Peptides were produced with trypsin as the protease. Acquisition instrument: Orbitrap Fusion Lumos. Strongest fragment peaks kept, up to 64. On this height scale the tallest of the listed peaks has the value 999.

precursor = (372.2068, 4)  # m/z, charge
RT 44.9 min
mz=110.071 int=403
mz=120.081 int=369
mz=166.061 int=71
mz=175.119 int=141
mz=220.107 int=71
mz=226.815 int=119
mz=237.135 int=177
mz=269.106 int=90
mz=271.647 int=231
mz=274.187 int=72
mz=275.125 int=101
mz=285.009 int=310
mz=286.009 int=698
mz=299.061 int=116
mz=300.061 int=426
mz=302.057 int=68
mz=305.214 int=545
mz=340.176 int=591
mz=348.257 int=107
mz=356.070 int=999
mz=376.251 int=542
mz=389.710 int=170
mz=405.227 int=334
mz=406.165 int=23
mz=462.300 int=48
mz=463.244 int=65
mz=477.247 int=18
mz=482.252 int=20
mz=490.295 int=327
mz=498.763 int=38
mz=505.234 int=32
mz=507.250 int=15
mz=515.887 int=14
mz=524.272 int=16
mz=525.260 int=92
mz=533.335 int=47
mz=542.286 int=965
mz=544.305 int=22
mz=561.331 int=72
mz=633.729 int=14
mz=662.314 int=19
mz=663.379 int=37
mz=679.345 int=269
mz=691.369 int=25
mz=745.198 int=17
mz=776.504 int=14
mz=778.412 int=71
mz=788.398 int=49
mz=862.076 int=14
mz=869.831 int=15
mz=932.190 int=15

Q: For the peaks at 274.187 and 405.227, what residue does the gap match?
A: Between the peaks lies a gap of 131.040, matching methionine (M), for which the residue mass is 131.040.

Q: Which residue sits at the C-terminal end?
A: Arginine, i.e. R.

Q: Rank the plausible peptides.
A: [+304.2071]-ANAFVHHMVR (prob. 99%)

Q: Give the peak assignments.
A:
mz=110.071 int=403 imm. H
mz=120.081 int=369 imm. F
mz=166.061 int=71 unknown
mz=175.119 int=141 y1
mz=220.107 int=71 unknown
mz=226.815 int=119 unknown
mz=237.135 int=177 internal VH
mz=269.106 int=90 internal HM
mz=271.647 int=231 y4^2
mz=274.187 int=72 y2
mz=275.125 int=101 internal HH
mz=285.009 int=310 unknown
mz=286.009 int=698 unknown
mz=299.061 int=116 unknown
mz=300.061 int=426 unknown
mz=302.057 int=68 unknown
mz=305.214 int=545 intact tag
mz=340.176 int=591 y5^2
mz=348.257 int=107 a1
mz=356.070 int=999 unknown
mz=376.251 int=542 b1
mz=389.710 int=170 y6^2
mz=405.227 int=334 y3
mz=406.165 int=23 internal HHM
mz=462.300 int=48 a2
mz=463.244 int=65 y7^2
mz=477.247 int=18 unknown
mz=482.252 int=20 unknown
mz=490.295 int=327 b2
mz=498.763 int=38 y8^2
mz=505.234 int=32 internal VHHM
mz=507.250 int=15 unknown
mz=515.887 int=14 unknown
mz=524.272 int=16 y4-18
mz=525.260 int=92 y4-17
mz=533.335 int=47 a3
mz=542.286 int=965 y4
mz=544.305 int=22 b3-17
mz=561.331 int=72 b3
mz=633.729 int=14 unknown
mz=662.314 int=19 y5-17
mz=663.379 int=37 unknown
mz=679.345 int=269 y5
mz=691.369 int=25 b4-17
mz=745.198 int=17 unknown
mz=776.504 int=14 unknown
mz=778.412 int=71 y6
mz=788.398 int=49 unknown
mz=862.076 int=14 unknown
mz=869.831 int=15 unknown
mz=932.190 int=15 unknown